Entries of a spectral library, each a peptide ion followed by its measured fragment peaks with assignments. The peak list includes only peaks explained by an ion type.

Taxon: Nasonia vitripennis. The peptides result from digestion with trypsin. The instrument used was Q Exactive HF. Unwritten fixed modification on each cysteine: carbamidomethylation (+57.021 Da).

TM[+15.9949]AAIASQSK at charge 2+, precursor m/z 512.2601
84.045 / 14 imm. Q-NH3;
84.081 / 98 imm. K-NH3;
86.097 / 25 imm. L/I;
101.071 / 20 imm. Q;
129.102 / 100 y1-H2O;
130.086 / 40 y1-NH3;
147.113 / 65 y1;
185.092 / 11 b2-CH4SO;
216.134 / 14 y2-H2O;
249.091 / 30 b2;
320.127 / 18 b3;
391.161 / 10 b4;
449.233 / 14 y4;
503.248 / 11 precursor-H2O(2+);
504.253 / 21 b5;
520.274 / 21 y5;
633.358 / 18 y6;
704.387 / 15 y7;
775.432 / 38 y8;
877.398 / 15 b9
Certainty: 99%

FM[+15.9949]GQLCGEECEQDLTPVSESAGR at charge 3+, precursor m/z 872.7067
244.091 / 3 int QD;
295.109 / 5 b2;
390.208 / 7 y4;
401.706 / 11 y8(2+);
452.229 / 3 y9(2+);
480.189 / 7 b4;
519.248 / 4 y5;
533.163 / 3 int CEQD;
593.272 / 8 b5;
606.284 / 20 y6;
705.345 / 6 y7;
753.303 / 7 b6;
802.404 / 100 y8;
903.453 / 29 y9;
939.364 / 8 b8;
1016.544 / 8 y10;
1068.401 / 7 b9;
1131.566 / 11 y11;
1357.466 / 3 b11;
1600.589 / 4 b13
Certainty: 99%

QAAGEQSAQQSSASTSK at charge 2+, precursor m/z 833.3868
187.071 / 45 int GE;
200.103 / 16 b2;
234.147 / 18 y2;
258.109 / 18 int EQ;
422.227 / 21 y4;
667.322 / 48 y7;
795.378 / 25 y8;
824.381 / 100 precursor-H2O(2+);
923.447 / 46 y9;
994.481 / 25 y10;
1081.511 / 78 y11;
1192.546 / 18 y12-NH3;
1209.563 / 24 y12;
1395.609 / 22 y14;
1466.691 / 18 y15
Certainty: 99%

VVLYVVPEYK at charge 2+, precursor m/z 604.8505
84.045 / 4 imm. E-H2O;
84.081 / 6 imm. K-NH3;
86.097 / 46 imm. L/I;
102.055 / 5 imm. E;
129.102 / 14 y1-H2O;
136.076 / 27 imm. Y;
147.113 / 10 y1;
171.149 / 85 a2;
199.144 / 80 b2;
227.102 / 9 int PE;
249.159 / 27 int LY-CO;
263.139 / 6 int YV;
277.154 / 22 int LY;
310.176 / 24 y2;
312.227 / 16 b3;
376.223 / 17 int VLY;
390.163 / 7 int PEY;
447.297 / 4 a4;
475.291 / 7 b4;
518.259 / 3 y4-H2O;
536.271 / 100 y4;
635.341 / 24 y5;
734.407 / 31 y6;
897.471 / 31 y7;
1010.552 / 25 y8
Certainty: 99%

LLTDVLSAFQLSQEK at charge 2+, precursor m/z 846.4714
120.081 / 17 imm. F;
129.102 / 10 y1-H2O;
147.112 / 10 y1;
185.165 / 8 int VL-CO;
199.180 / 62 a2;
213.159 / 11 int VL;
217.081 / 12 int TD;
227.175 / 50 b2;
316.150 / 34 int TDV;
328.186 / 25 int DVL;
330.166 / 12 int LTD;
425.237 / 11 b4-H2O;
429.234 / 31 int LTDV;
443.249 / 26 b4;
491.245 / 42 y4;
514.321 / 18 a5;
524.307 / 15 b5-H2O;
542.319 / 24 b5;
604.329 / 22 y5;
715.355 / 10 y6-NH3;
732.388 / 17 y6;
879.456 / 42 y7;
950.491 / 34 y8;
1020.505 / 10 y9-NH3;
1037.525 / 100 y9;
1150.609 / 76 y10;
1249.685 / 16 y11;
1364.706 / 16 y12;
1465.752 / 25 y13
Certainty: 90%

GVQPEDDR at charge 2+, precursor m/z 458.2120
70.066 / 20 imm. P;
72.081 / 9 imm. V;
84.045 / 10 imm. E-H2O;
101.071 / 55 imm. Q;
129.102 / 100 a2;
157.098 / 18 b2;
175.119 / 32 y1;
290.144 / 18 y2;
371.160 / 23 y6-H2O(2+);
405.169 / 6 y3;
631.268 / 61 y5
Certainty: 99%